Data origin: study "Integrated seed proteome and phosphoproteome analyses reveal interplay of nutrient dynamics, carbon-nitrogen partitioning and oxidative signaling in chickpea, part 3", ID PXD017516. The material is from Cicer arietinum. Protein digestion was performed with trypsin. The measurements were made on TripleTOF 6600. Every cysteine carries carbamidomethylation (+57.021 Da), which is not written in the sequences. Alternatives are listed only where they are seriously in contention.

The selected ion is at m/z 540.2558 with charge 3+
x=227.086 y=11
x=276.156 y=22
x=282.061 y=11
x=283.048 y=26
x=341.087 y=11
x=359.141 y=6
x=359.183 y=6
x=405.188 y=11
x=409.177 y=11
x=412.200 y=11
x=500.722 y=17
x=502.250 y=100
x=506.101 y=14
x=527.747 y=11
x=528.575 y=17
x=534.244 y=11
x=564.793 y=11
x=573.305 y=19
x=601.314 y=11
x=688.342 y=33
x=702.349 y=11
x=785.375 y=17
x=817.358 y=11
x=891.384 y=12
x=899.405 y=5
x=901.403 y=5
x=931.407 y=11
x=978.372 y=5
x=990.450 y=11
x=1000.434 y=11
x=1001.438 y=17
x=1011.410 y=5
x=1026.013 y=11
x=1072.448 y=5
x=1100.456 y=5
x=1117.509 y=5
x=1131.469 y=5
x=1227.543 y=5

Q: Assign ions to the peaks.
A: y2 (276.16), y4 (502.25), y5 (601.31), y6 (688.34), b5 (573.31), b6 (702.35), b7 (817.36), b8 (931.41), b10 (1117.51), y7-NH3 (785.38), y8-H2O (899.41), b9-H2O (1000.43), b9-H2O++ (500.72), precursor-H2O+++ (534.24)

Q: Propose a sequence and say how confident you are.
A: SRDTLEDNSVPEEK
Posterior probability: 0.99

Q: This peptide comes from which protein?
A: Vacuolar protein sorting-associated protein 9A-like (LOC101488292, A0A1S2Z5Y3), residues 456 to 469.

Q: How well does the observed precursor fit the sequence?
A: Since the calculated m/z is 540.2567, the error works out to -1.6 ppm.

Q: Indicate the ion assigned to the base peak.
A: You are looking at y4 at m/z 502.250, which corresponds to the last 4 residues (PEEK), charge 1+.